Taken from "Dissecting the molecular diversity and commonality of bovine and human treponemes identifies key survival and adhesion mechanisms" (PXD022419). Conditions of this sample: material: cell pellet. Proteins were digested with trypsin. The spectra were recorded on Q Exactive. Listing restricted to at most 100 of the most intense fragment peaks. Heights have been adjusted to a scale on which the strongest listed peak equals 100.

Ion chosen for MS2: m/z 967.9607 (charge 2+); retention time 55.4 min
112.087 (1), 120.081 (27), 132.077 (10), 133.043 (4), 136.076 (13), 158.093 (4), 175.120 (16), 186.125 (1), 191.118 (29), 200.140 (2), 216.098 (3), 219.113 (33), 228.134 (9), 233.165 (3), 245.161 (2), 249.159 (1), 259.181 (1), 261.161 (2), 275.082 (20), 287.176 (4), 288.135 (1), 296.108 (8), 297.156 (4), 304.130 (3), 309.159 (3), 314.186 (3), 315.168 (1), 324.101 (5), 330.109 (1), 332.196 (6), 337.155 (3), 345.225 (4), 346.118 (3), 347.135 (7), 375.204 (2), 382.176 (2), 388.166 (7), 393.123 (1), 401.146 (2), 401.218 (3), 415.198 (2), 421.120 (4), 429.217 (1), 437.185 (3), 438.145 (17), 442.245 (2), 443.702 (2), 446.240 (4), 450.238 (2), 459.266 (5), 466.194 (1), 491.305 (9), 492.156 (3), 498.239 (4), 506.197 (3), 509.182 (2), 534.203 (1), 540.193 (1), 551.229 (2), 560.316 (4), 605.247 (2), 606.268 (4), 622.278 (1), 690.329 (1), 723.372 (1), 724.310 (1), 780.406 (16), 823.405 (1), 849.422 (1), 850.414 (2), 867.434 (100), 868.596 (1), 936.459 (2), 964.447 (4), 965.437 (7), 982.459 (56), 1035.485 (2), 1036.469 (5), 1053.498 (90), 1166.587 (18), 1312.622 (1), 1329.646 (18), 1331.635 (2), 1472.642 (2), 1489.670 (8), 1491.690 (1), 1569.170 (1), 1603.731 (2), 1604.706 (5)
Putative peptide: AFINC[Carbamidomethyl]YIAN[Deamidated]SGYTNVAR (very high)
Elemental formula: C85H127N23O27S | Precursor mass error: +3.9 ppm | Order not shown by the fragments: A1-F2, V15-A16
Peak assignments: 175.12 y1 | 345.23 y3 | 459.27 y4 | 560.32 y5 | 723.37 y6 | 780.41 y7 | 867.43 y8 | 982.46 y9 | 1053.50 y10 | 1166.59 y11 | 1329.65 y12 | 1489.67 y13 | 1603.73 y14 | 219.11 b2 | 332.20 b3 | 446.24 b4 | 606.27 b5 | 158.09 y1-NH3 | 442.25 y4-NH3 | 849.42 y8-H2O | 850.41 y8-NH3 | 964.45 y9-H2O | 965.44 y9-NH3 | 1035.49 y10-H2O | 1036.47 y10-NH3 | 1312.62 y12-NH3 | 1472.64 y13-NH3 | 314.19 b3-H2O | 429.22 b4-NH3 | 191.12 a2 | 200.14 int(IN-CO) | 216.10 int(TN) | 228.13 int(IN) | 233.17 int(FI-CO) | 261.16 int(FI) | 275.08 int(NC[Carbamidomethyl]) | 296.11 int(C[Carbamidomethyl]Y-CO) | 297.16 int(TNV-H2O) | 315.17 int(TNV) | 324.10 int(C[Carbamidomethyl]Y) | 375.20 int(FIN) | 388.17 int(INC[Carbamidomethyl]) | 437.19 int(C[Carbamidomethyl]YI) | 438.15 int(NC[Carbamidomethyl]Y) | 551.23 int(INC[Carbamidomethyl]Y) | 112.09 immonium R-NH3 | 120.08 immonium F | 133.04 immonium C(cam) | 136.08 immonium Y